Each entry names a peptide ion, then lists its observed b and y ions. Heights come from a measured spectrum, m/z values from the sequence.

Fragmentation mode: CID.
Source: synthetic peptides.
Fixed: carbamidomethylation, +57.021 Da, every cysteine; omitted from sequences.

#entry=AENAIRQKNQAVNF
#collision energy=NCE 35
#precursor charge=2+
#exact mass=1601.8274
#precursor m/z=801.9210
        mz   I(rel) % Annotation
--------------------------------
  1402.755          1      y(12)
  1323.713         16      b(12)
  1288.712          2      y(11)
  1224.644         13      b(11)
  1217.675          5      y(10)
  1153.607         38      b(10)
  1104.591         25       y(9)
  1025.549         29       b(9)
   948.490          9       y(8)
   911.506         73       b(8)
   820.431         11       y(7)
   783.411         91       b(7)
   766.402         14   y(13) 2+
   719.381        100   b(13) 2+
   701.881         48   y(12) 2+
   692.336         16       y(6)
   662.360         99   b(12) 2+
   655.352         57       b(6)
   644.860         34   y(11) 2+
   612.826         25   b(11) 2+
   609.341          6   y(10) 2+
   578.293         11       y(5)
   577.307         17   b(10) 2+
   552.799          3    y(9) 2+
   513.278          7    b(9) 2+
   499.251         14       b(5)
   474.749          2    y(8) 2+
   456.257          4    b(8) 2+
   450.235          4       y(4)
   410.719          5    y(7) 2+
   392.209          1    b(7) 2+
   386.167         26       b(4)
   379.198          2       y(3)
   315.130         12       b(3)
   280.129          7       y(2)

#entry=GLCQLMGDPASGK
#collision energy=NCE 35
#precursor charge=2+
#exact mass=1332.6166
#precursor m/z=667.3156
        mz   I(rel) % Annotation
--------------------------------
  1187.518          5      b(12)
  1163.518          2      y(11)
  1130.497          5      b(11)
  1043.465          9      b(10)
  1003.488          8      y(10)
   972.428          2       b(9)
   875.429         20       y(9)
   875.375         20       b(8)
   762.345         28       y(8)
   760.348          6       b(7)
   703.327         20       b(6)
   638.805        100   y(12) 2+
   631.305         43       y(7)
   582.263         30   y(11) 2+
   574.283         32       y(6)
   572.286         16       b(5)
   502.247          6   y(10) 2+
   459.256         22       y(5)
   459.202         22       b(4)
   438.218          1    y(9) 2+
   381.676          1    y(8) 2+
   362.203          2       y(4)
   331.143          5       b(3)
   316.156          1    y(7) 2+
   291.166          8       y(3)
   204.134          1       y(2)

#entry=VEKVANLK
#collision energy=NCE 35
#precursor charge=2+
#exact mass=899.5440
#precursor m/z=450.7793
        mz   I(rel) % Annotation
--------------------------------
   801.483         17       y(7)
   754.446          5       b(7)
   672.440        100       y(6)
   641.362          4       b(6)
   544.345          1       y(5)
   527.319          1       b(5)
   456.282          1       b(4)
   445.277          2       y(4)
   401.245         41    y(7) 2+
   377.727          1    b(7) 2+
   374.240          1       y(3)
   357.213          1       b(3)
   336.724          1    y(6) 2+
   321.184          1    b(6) 2+
   260.197          3       y(2)
   229.118         39       b(2)
   223.142          1    y(4) 2+
   147.113          3       y(1)

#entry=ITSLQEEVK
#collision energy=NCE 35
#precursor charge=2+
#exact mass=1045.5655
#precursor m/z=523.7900
        mz   I(rel) % Annotation
--------------------------------
   933.489         14       y(8)
   900.467          6       b(8)
   832.441        100       y(7)
   801.399          5       b(7)
   745.409          7       y(6)
   672.356          2       b(6)
   632.325         14       y(5)
   543.314          2       b(5)
   504.266          7       y(4)
   467.248          5    y(8) 2+
   416.724          5    y(7) 2+
   415.255          3       b(4)
   375.224          3       y(3)
   373.208          2    y(6) 2+
   302.171          1       b(3)
   246.181          6       y(2)
   215.139         24       b(2)
   147.113          1       y(1)

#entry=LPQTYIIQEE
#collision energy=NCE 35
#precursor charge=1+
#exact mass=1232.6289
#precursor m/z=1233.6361
        mz   I(rel) % Annotation
--------------------------------
  1120.552         10       y(9)
  1086.583         75       b(9)
  1023.499          6       y(8)
   957.540         59       b(8)
   895.441          6       y(7)
   829.482         63       b(7)
   794.393         11       y(6)
   716.398        100       b(6)
   631.330          7       y(5)
   603.314         48       b(5)
   518.246          5       y(4)
   440.250          3       b(4)
   405.162          2       y(3)

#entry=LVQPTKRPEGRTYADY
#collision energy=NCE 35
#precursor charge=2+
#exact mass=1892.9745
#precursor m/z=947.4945
        mz   I(rel) % Annotation
--------------------------------
  1553.771          1      y(13)
  1456.718          1      y(12)
  1363.781          1      b(12)
  1355.670          2      y(11)
  1262.733          1      b(11)
  1227.575          1      y(10)
  1106.632          1      b(10)
  1071.474          4       y(9)
  1049.610          8       b(9)
   974.421          1       y(8)
   920.568          1       b(8)
   856.958        100   b(15) 2+
   845.379          7       y(7)
   841.418          1   y(14) 2+
   823.515          2       b(7)
   799.444          3   b(14) 2+
   788.357          1       y(6)
   777.389          2   y(13) 2+
   763.926          1   b(13) 2+
   728.863          1   y(12) 2+
   682.394          1   b(12) 2+
   678.339          1   y(11) 2+
   667.414          1       b(6)
   632.256          1       y(5)
   631.870          1   b(11) 2+
   614.291          1   y(10) 2+
   553.819          1   b(10) 2+
   539.319          1       b(5)
   531.209          1       y(4)
   438.271          1       b(4)
   368.145          1       y(3)
   341.218          1       b(3)
   297.108          1       y(2)

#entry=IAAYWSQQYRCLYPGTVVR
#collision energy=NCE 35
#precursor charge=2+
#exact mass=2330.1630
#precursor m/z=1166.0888
        mz   I(rel) % Annotation
--------------------------------
  1958.922          1      b(16)
  1857.874          1      b(15)
  1800.853          1      b(14)
  1726.869          1      y(14)
  1703.800         38      b(13)
  1639.837          1      y(13)
  1540.737         14      b(12)
  1511.779          1      y(12)
  1427.652          7      b(11)
  1383.720          4      y(11)
  1267.622         17      b(10)
  1220.657          3      y(10)
  1111.521          8       b(9)
  1074.028          2   y(17) 2+
  1064.556         45       y(9)
   956.978          2   y(15) 2+
   948.457          9       b(8)
   929.441          2   b(15) 2+
   904.525         21       y(8)
   863.938          1   y(14) 2+
   852.404          1   b(13) 2+
   820.422         14   y(13) 2+
   820.399         14       b(7)
   791.441         44       y(7)
   770.872          2   b(12) 2+
   756.393         10   y(12) 2+
   714.330          5   b(11) 2+
   692.364          8   y(11) 2+
   692.340          8       b(6)
   634.315          2   b(10) 2+
   628.378        100       y(6)
   605.308          6       b(5)
   531.325          7       y(5)
   474.303          3       y(4)
   419.229          4       b(4)
   373.256          3       y(3)

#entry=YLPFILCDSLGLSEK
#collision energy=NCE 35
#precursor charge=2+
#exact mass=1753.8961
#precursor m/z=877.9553
        mz   I(rel) % Annotation
--------------------------------
  1608.798          1      b(14)
  1591.840          1      y(14)
  1479.755          3      b(13)
  1478.756          5      y(13)
  1392.723          4      b(12)
  1381.703          1      y(12)
  1279.639          1      b(11)
  1234.635          6      y(11)
  1222.618          2      b(10)
  1121.551         16      y(10)
  1109.534          1       b(9)
  1022.502          1       b(8)
  1008.467         13       y(9)
   907.475          1       b(7)
   848.436          4       y(8)
   796.424          1   y(14) 2+
   747.444          5       b(6)
   739.882        100   y(13) 2+
   733.409          3       y(7)
   691.355          1   y(12) 2+
   646.377          1       y(6)
   634.360          5       b(5)
   617.821          1   y(11) 2+
   561.279          1   y(10) 2+
   533.293          4       y(5)
   521.276          2       b(4)
   504.737          1    y(9) 2+
   476.271          1       y(4)
   374.207          1       b(3)
   363.187          4       y(3)
   277.155          1       b(2)
   276.155          1       y(2)

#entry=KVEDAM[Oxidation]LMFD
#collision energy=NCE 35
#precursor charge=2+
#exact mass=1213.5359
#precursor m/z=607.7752
        mz   I(rel) % Annotation
--------------------------------
  1086.448          1       y(9)
  1081.506          4       b(9)
   987.380          3       y(8)
   934.437        100       b(8)
   858.337          7       y(7)
   803.397         14       b(7)
   743.310          4       y(6)
   690.313         12       b(6)
   672.273         24       y(5)
   543.277         18       b(5)
   541.256         75    b(9) 2+
   525.238         10       y(4)
   472.240          6       b(4)
   467.722         19    b(8) 2+
   412.154          6       y(3)
   402.202          2    b(7) 2+
   357.213          6       b(3)
   281.113         47       y(2)
   272.142          1    b(5) 2+
   228.171          1       b(2)

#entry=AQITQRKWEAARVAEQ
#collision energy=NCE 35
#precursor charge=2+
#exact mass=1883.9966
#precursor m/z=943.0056
        mz   I(rel) % Annotation
--------------------------------
  1572.824          1      y(13)
  1538.855          1      b(13)
  1439.787          1      b(12)
  1343.718          1      y(11)
  1283.686          3      b(11)
  1212.648          3      b(10)
  1187.617         15      y(10)
  1141.611         25       b(9)
  1059.522         10       y(9)
  1012.569          3       b(8)
   907.487          2   y(15) 2+
   873.442          6       y(8)
   869.971        100   b(15) 2+
   843.458          4   y(14) 2+
   826.489          6       b(7)
   805.450         11   b(14) 2+
   786.916          2   y(13) 2+
   769.931          6   b(13) 2+
   744.400         29       y(7)
   736.392          3   y(12) 2+
   720.397         11   b(12) 2+
   698.394         10       b(6)
   673.363          3       y(6)
   672.363          2   y(11) 2+
   642.346          1   b(11) 2+
   606.828          1   b(10) 2+
   602.326          3       y(5)
   594.312          1   y(10) 2+
   571.309          1    b(9) 2+
   542.293          1       b(5)
   530.265          1    y(9) 2+
   446.225          1       y(4)
   437.225          1    y(8) 2+
   414.235          1       b(4)
   347.156          1       y(3)
   313.187          1       b(3)
   276.119          1       y(2)

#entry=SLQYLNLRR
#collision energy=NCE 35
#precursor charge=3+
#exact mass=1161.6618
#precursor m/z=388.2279
        mz   I(rel) % Annotation
--------------------------------
   719.372          1       b(6)
   605.329          1       b(5)
   558.347          1       y(4)
   538.322          1    y(8) 2+
   494.782          1    b(8) 2+
   492.245          1       b(4)
   481.780        100    y(7) 2+
   417.751         13    y(6) 2+
   336.219          2    y(5) 2+
   329.182          1       b(3)
   279.677          1    y(4) 2+
   222.656          1    y(3) 2+
   201.123          9       b(2)
   175.119          1       y(1)
   166.114          1    y(2) 2+

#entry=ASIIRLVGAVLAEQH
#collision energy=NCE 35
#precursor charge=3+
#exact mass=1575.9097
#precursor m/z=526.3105
        mz   I(rel) % Annotation
--------------------------------
  1093.709          1      b(11)
   980.625         17      b(10)
   923.495          1       y(9)
   881.557         19       b(9)
   824.426         21       y(8)
   810.520          4       b(8)
   767.405          2       y(7)
   753.498         10       b(7)
   753.444         10   y(14) 2+
   711.427          8   b(14) 2+
   709.928         10   y(13) 2+
   696.367         14       y(6)
   654.430          8       b(6)
   653.385         14   y(12) 2+
   647.398          9   b(13) 2+
   597.299         68       y(5)
   596.844          5   y(11) 2+
   582.877         49   b(12) 2+
   547.358         53   b(11) 2+
   541.346          4       b(5)
   518.793          2   y(10) 2+
   490.816        100   b(10) 2+
   484.215         85       y(4)
   441.282         29    b(9) 2+
   413.178         48       y(3)
   412.717         48    y(8) 2+
   405.763          4    b(8) 2+
   385.245          3       b(4)
   384.206          2    y(7) 2+
   377.253         12    b(7) 2+
   348.687         11    y(6) 2+
   327.719          3    b(6) 2+
   299.153         13    y(5) 2+
   284.135          3       y(2)
   272.160          1       b(3)
   271.176          1    b(5) 2+
   159.076          1       b(2)
   156.077          3       y(1)